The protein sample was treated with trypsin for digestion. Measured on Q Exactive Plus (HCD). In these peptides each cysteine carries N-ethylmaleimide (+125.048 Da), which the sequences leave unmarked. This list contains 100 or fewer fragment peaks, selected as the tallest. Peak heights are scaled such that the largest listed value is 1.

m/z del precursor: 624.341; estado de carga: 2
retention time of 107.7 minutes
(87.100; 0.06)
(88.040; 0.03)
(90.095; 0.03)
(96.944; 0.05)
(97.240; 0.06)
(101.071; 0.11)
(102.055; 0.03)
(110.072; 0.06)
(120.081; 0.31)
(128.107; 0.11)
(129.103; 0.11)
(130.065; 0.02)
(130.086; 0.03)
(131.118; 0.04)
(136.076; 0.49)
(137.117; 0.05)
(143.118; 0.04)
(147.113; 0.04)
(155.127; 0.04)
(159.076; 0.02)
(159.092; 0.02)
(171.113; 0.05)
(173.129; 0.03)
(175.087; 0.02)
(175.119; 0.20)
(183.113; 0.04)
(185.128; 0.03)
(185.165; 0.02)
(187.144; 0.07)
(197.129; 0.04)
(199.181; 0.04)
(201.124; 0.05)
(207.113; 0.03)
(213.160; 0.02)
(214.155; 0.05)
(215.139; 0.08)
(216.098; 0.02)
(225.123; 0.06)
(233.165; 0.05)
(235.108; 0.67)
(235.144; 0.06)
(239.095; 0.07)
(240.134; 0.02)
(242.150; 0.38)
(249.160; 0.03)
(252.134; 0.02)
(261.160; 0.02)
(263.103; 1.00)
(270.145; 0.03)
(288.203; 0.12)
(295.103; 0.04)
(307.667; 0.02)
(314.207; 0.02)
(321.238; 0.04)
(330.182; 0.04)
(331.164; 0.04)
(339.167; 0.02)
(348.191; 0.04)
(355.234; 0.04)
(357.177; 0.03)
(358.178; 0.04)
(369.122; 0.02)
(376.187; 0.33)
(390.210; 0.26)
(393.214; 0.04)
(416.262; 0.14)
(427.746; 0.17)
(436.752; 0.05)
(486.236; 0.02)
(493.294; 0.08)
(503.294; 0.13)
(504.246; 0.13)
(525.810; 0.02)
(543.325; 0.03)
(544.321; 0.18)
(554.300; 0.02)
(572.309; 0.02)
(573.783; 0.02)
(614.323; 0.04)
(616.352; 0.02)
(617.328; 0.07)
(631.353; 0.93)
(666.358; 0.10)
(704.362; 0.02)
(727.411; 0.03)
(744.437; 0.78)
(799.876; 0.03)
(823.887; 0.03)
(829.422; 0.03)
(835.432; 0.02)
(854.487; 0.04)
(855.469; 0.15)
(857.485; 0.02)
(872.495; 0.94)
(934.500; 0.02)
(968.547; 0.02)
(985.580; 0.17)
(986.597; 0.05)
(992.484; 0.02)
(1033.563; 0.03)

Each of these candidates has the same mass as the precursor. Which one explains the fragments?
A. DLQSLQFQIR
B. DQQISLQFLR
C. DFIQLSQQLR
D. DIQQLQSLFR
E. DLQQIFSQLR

C; DFIQLSQQLR. In terms of matched b and y ions, the counts are 4 for A, 2 for B, 15 for C, 2 for D and 5 for E.

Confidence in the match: near certain
Identified fragments:
a1	88.04
imm Q	101.07
imm F	120.08
int LS-CO	173.13
y1	175.12
int LS-H2O	183.11
int LS	201.12
int IQ-CO	214.16
int SQ	216.10
int FI-CO	233.17
a2	235.11
int IQ	242.15
int FI	261.16
b2	263.10
y2	288.20
y5-NH3++	307.67
a3	348.19
int IQL	355.23
b3-H2O	358.18
b3	376.19
y3	416.26
y7-H2O++	427.75
y7++	436.75
b4-H2O	486.24
y8++	493.29
b4	504.25
y4	544.32
y5-NH3	614.32
b5	617.33
y5	631.35
b6	704.36
y6-NH3	727.41
y6	744.44
y7-H2O	854.49
y7-NH3	855.47
y7	872.50
y8-NH3	968.55
y8	985.58
Probable co-eluting peptide: TLVVNIANFEK/2 at m/z 624.35, with y1 147.11, b2 215.14, b3 314.21, y7 835.43, y8 934.50, y9 1033.56